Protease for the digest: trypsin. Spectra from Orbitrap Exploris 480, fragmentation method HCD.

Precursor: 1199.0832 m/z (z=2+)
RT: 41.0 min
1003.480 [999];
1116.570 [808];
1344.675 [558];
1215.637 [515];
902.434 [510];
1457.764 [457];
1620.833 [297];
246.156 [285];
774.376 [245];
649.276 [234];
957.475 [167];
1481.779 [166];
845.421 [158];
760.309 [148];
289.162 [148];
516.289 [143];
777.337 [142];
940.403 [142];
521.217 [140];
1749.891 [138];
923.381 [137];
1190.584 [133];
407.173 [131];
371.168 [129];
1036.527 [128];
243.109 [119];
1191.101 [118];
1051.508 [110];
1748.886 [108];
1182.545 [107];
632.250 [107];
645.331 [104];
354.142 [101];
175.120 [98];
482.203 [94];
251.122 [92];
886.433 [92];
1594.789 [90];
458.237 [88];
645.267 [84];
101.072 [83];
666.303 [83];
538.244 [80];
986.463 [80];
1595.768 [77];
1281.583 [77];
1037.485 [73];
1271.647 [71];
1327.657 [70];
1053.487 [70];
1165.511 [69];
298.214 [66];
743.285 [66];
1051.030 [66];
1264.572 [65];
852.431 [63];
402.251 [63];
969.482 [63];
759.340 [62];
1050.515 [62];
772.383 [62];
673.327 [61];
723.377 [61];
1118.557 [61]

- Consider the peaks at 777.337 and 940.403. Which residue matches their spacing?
  Subtraction gives 163.066, which matches the residue mass of tyrosine (Y) (163.063).

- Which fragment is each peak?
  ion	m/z
y1 +R	175.120
y2 +N	289.162
y3 +I	402.251
y4 +N	516.289
y5 +E	645.331
y6 +E	774.376
y7 +A	845.421
y8 +G	902.434
y9 +T	1003.480
y10 +I	1116.570
y11 +V	1215.637
y12 +E	1344.675
y13 +L	1457.764
y14 +Y	1620.833
y15 +Q	1748.886
b3 +MFQ	407.173
b4 +N	521.217
b5 +Q	649.276
b6 +Q	777.337
b7 +Y	940.403
b8 +L	1053.487
b9 +E	1182.545
b10 +V	1281.583
y9-17	986.463
y12-17	1327.657
y18-18^2+	1051.030
y18-17^2+	1051.508
b5-17	632.250
b6-17	760.309
b7-17	923.381
b9-17	1165.511
b10-17	1264.572
a2	251.122
parent-17^2+	1190.584
QN internal	243.109
QNQ internal	371.168
imm Q	101.072
y15 isotope	1749.891

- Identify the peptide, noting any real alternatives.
  MFQNQQYLEVITGAEENINR
How sure: 0.99
Runners-up: none
Another precursor seems to contribute: AGKASPVMLSSVMVDYYGSATPLSQVANVNTPDAR (3+, m/z 1199.60): y2 246.156, y4 458.237, y6 673.327, y9 957.475, y14 1481.779